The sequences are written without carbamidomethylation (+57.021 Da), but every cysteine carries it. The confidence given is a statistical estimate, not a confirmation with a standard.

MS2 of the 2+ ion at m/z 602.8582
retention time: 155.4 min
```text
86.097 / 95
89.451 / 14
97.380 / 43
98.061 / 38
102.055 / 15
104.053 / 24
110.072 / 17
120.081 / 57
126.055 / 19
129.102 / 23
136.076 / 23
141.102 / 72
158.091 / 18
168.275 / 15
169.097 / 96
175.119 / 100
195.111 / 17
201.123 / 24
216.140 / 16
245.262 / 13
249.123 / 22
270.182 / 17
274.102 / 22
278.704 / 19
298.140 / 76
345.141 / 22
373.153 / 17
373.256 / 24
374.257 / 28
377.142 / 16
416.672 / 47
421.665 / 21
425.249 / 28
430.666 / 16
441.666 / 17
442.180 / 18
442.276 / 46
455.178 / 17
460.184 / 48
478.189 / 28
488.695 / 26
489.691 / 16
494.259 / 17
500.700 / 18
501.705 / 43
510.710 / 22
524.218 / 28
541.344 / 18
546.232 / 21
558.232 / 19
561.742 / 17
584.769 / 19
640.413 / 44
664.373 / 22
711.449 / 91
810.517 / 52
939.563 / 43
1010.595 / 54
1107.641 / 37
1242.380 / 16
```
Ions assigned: 102.055 (immonium E), 158.091 (y1-NH3), 175.119 (y1), 195.111 (b2), 270.182 (VAV internal), 298.140 (PAE internal), 425.249 (y4-NH3), 442.276 (y4), 494.259 (b5), 541.344 (y5), 640.413 (y6), 711.449 (y7), 810.517 (y8), 939.563 (y9), 1010.595 (y10), 1107.641 (y11)
Leading candidate: PPAEVAVVPVAR (very high)
Modifications: none
Calculated mass: 1203.6976 Da
Precursor mass error: +3.6 ppm
Bond coverage: 9 of 11
From protein: Uncharacterized protein (CHLRE_16g654800v5, A0A2K3CT47)
Order not shown by the fragments: P9-A11

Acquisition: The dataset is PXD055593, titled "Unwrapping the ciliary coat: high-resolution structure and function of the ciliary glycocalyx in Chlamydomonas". The sample was obtained from Chlamydomonas reinhardtii. The study characterises the ciliary glycocalyx of Chlamydomonas reinhardtii, whose main component is the mucin-like glycoprotein FMG1B, using cryo-EM, cryo-ET and proteomics, and compares wild type with fmg1b and fmg1a-fmg1b mutants. The runs deposited here are in-source CID LC-MS/MS analyses of isolated cilia from the wild-type strain, used to identify N-glycosites of FMG1B. The sample: strain: M32; genotype: wild type; material: isolated cilia. The protease used was trypsin. The mass spectrometer used was Q Exactive HF, with HCD as the fragmentation method.